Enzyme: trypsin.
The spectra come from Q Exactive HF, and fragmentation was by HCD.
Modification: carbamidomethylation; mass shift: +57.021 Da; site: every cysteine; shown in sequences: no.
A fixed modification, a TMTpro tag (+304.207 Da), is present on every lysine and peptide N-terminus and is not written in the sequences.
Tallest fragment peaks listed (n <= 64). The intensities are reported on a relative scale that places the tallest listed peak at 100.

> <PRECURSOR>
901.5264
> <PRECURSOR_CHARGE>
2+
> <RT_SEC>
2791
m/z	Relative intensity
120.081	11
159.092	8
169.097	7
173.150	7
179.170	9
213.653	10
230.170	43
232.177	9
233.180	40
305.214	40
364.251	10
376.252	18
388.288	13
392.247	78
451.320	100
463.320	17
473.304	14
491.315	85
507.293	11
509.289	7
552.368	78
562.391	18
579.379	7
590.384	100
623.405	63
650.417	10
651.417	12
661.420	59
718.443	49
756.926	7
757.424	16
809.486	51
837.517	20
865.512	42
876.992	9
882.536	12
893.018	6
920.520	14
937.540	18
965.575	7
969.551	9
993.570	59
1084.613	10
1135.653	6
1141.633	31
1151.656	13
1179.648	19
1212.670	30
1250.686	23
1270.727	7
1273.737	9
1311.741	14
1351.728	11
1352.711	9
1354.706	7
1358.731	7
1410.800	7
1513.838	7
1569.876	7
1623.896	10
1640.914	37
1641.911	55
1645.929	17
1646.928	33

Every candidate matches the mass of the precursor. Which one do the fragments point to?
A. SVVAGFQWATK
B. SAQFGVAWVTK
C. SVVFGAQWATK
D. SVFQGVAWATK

A. The number of matched b and y ions is 20 for A, 7 for B, 16 for C and 12 for D.

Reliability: 99%
Explained peaks: {"451.320": "y1", "590.384": "b3", "491.315": "b2", "392.247": "b1", "552.368": "y2", "623.405": "y3", "661.420": "b4", "993.570": "b7", "809.486": "y4", "718.443": "b5", "865.512": "b6", "305.214": "tag ion", "1141.633": "y7", "1212.670": "y8", "1250.686": "b9", "837.517": "a6", "1179.648": "b8", "937.540": "y5", "562.391": "a3", "463.320": "a2", "1311.741": "y9", "473.304": "b2-H2O", "920.520": "y5-NH3", "1151.656": "a8", "1351.728": "b10", "120.081": "imm(F)", "364.251": "a1", "1084.613": "y6", "159.092": "imm(W)", "965.575": "a7", "1410.800": "y10", "893.018": "p-NH3 2+"}